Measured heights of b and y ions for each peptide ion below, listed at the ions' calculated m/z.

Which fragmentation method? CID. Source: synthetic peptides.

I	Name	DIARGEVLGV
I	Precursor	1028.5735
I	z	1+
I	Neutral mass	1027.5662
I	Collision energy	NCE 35
| mz | height | label |
| :--- | :--- | :--- |
| 300.155 | 1 | b3 |
| 387.260 | 1 | y4 |
| 456.257 | 8 | b4 |
| 513.278 | 2 | b5 |
| 573.324 | 1 | y6 |
| 642.321 | 10 | b6 |
| 729.425 | 2 | y7 |
| 741.389 | 2 | b7 |
| 800.462 | 4 | y8 |
| 854.473 | 7 | b8 |
| 911.495 | 17 | b9 |
| 913.547 | 100 | y9 |

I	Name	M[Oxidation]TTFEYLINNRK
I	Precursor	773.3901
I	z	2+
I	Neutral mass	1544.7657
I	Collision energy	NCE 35
| mz | height | label |
| :--- | :--- | :--- |
| 249.090 | 18 | b2 |
| 303.214 | 5 | y2 |
| 350.138 | 3 | b3 |
| 379.238 | 2 | y6^2+ |
| 417.257 | 17 | y3 |
| 460.769 | 1 | y7^2+ |
| 497.206 | 6 | b4 |
| 525.291 | 6 | y8^2+ |
| 531.300 | 100 | y4 |
| 598.825 | 12 | y9^2+ |
| 626.249 | 22 | b5 |
| 644.384 | 74 | y5 |
| 649.349 | 56 | y10^2+ |
| 699.872 | 21 | y11^2+ |
| 700.337 | 21 | b11^2+ |
| 757.468 | 68 | y6 |
| 789.312 | 4 | b6 |
| 902.396 | 15 | b7 |
| 920.531 | 86 | y7 |
| 1015.480 | 12 | b8 |
| 1049.574 | 51 | y8 |
| 1129.523 | 2 | b9 |
| 1196.642 | 38 | y9 |
| 1243.566 | 2 | b10 |
| 1297.690 | 22 | y10 |
| 1398.738 | 4 | y11 |
| 1399.667 | 4 | b11 |

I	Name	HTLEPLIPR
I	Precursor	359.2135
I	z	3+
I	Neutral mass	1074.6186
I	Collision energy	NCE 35
| mz | height | label |
| :--- | :--- | :--- |
| 120.061 | 2 | b2^2+ |
| 136.589 | 3 | y2^2+ |
| 175.119 | 38 | y1 |
| 193.132 | 6 | y3^2+ |
| 239.114 | 2 | b2 |
| 241.124 | 5 | b4^2+ |
| 249.674 | 1 | y4^2+ |
| 272.172 | 71 | y2 |
| 289.650 | 22 | b5^2+ |
| 298.200 | 87 | y5^2+ |
| 346.192 | 88 | b6^2+ |
| 352.198 | 10 | b3 |
| 362.721 | 1 | y6^2+ |
| 385.256 | 90 | y3 |
| 402.734 | 100 | b7^2+ |
| 419.263 | 1 | y7^2+ |
| 451.261 | 48 | b8^2+ |
| 469.787 | 1 | y8^2+ |
| 481.241 | 67 | b4 |
| 498.340 | 11 | y4 |
| 578.293 | 23 | b5 |
| 595.393 | 14 | y5 |
| 691.377 | 29 | b6 |
| 804.461 | 1 | b7 |